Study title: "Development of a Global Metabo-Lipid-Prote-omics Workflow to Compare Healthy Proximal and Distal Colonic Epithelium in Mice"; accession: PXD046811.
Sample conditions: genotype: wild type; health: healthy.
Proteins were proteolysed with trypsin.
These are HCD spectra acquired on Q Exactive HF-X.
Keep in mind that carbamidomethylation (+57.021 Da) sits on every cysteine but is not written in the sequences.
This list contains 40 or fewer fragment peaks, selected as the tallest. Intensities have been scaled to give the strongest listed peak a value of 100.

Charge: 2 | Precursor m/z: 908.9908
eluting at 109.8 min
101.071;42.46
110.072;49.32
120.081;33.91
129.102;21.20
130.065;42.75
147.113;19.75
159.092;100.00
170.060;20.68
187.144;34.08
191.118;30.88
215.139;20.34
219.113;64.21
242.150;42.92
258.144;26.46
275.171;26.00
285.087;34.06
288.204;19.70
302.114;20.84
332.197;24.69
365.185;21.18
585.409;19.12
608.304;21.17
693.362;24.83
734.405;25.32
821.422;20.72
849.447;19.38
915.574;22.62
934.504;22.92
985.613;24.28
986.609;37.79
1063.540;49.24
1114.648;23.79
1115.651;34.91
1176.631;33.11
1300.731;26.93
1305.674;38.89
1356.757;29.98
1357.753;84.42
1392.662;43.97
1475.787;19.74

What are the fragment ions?
288.20 y2 +LR; 585.41 y5 +ALL; 985.61 y9; 1114.65 y10 +E; 1300.73 y12 +GQ[+0.9840]; 1357.75 y13 +G; 219.11 b2 +AF; 332.20 b3 +L; 734.41 y14-H2O++; 191.12 a2; 101.07 Q immonium; 120.08 F immonium

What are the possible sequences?
AFLQGGQ[+0.9840]EATDIALLLR, high / AFLQ[+0.9840]GGQEATDIALLLR, very low

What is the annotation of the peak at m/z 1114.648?
The signal at m/z 1114.648 corresponds to y10, namely the last 10 residues (EATDIALLLR), charge 1+.

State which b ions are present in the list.
b2 and b3.